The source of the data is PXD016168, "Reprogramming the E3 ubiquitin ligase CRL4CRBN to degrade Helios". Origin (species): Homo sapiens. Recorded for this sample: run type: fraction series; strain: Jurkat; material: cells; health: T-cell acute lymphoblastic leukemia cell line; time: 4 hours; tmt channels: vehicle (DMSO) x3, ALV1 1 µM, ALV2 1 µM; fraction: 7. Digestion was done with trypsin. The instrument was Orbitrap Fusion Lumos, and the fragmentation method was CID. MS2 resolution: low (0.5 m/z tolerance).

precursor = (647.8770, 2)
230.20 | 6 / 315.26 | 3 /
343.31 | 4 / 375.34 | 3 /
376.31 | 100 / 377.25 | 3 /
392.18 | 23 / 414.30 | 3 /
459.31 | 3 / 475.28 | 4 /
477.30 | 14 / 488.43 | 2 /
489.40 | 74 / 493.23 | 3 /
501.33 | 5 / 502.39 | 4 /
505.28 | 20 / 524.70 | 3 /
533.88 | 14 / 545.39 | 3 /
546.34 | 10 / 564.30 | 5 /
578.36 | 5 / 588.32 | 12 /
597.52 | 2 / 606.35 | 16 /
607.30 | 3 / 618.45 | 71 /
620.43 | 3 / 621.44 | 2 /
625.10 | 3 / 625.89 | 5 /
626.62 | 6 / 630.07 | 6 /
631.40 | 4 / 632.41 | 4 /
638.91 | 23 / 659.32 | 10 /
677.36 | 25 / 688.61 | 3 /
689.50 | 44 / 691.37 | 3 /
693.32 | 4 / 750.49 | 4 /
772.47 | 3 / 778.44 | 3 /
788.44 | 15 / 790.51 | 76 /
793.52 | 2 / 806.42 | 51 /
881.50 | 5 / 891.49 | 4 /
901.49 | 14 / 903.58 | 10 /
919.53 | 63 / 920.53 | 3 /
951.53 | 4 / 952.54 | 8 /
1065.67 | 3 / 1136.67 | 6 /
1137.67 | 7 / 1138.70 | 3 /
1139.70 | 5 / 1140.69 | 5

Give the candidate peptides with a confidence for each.
LDYITAEIK(tmt)
Probability: 99%

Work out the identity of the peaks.
| m/z | ion |
|---|---|
| 376.31 | y1 |
| 489.40 | y2 |
| 618.45 | y3 |
| 689.50 | y4 |
| 790.51 | y5 |
| 903.58 | y6 |
| 533.88 | y7²⁺ |
| 392.18 | b3 |
| 505.28 | b4 |
| 606.35 | b5 |
| 677.36 | b6 |
| 806.42 | b7 |
| 919.53 | b8 |
| 772.47 | y5-H2O |
| 588.32 | b5-H2O |
| 659.32 | b6-H2O |
| 788.44 | b7-H2O |
| 901.49 | b8-H2O |
| 477.30 | a4 |
| 578.36 | a5 |
| 778.44 | a7 |
| 891.49 | a8 |
| 638.91 | precursor-H2O²⁺ |
| 377.25 | y1 M+1 |
| 607.30 | b5 M+1 |
| 920.53 | b8 M+1 |

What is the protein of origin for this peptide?
Prefoldin subunit 6 (PFDN6, O15212), residues 80 to 88.

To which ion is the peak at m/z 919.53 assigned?
That's b8 at m/z 919.53, in other words the first 8 residues (LDYITAEI), charge 1+.